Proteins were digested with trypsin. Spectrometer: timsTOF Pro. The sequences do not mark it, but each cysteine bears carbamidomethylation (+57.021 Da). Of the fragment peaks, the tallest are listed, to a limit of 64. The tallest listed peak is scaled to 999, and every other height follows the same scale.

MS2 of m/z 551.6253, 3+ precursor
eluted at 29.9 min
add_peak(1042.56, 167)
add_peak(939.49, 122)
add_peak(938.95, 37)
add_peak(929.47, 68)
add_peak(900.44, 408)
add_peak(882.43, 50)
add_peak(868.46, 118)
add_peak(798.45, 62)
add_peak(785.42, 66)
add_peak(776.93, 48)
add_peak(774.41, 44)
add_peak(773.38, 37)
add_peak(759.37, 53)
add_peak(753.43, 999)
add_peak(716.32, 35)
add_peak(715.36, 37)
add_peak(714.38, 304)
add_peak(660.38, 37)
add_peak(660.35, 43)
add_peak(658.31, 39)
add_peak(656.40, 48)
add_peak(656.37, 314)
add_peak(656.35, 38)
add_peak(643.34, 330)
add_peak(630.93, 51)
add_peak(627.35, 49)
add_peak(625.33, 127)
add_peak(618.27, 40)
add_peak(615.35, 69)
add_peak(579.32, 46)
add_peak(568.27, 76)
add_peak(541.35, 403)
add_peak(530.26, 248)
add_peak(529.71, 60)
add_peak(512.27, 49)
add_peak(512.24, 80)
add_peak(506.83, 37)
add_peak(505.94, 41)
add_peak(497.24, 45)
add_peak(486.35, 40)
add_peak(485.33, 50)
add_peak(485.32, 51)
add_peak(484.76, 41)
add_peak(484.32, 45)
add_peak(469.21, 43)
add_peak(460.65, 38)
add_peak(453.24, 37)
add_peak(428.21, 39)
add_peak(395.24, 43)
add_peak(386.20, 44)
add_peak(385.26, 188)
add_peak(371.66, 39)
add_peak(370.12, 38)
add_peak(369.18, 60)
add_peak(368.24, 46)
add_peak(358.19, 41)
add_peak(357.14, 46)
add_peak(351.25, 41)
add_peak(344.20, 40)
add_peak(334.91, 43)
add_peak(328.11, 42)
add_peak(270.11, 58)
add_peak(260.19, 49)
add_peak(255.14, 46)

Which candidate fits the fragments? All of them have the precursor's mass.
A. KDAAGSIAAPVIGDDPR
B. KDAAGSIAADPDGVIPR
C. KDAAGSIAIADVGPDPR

Pick B, KDAAGSIAADPDGVIPR. The b and y ion matches total 7 for A, 13 for B and 5 for C.

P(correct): 0.99
Peak assignments:
mz,ion
753.43,y7
900.44,b10
541.35,y5
643.34,b7
656.37,y6
714.38,b8
530.26,b6
385.26,y3
625.33,b7-H2O
939.49,y9
868.46,y8
512.24,b6-H2O
615.35,a7
785.42,b9
369.18,b4-NH3
270.11,PDG internal
882.43,b10-H2O
255.14,y2-NH3
368.24,y3-NH3
484.32,y4
386.20,b4
328.11,DPD internal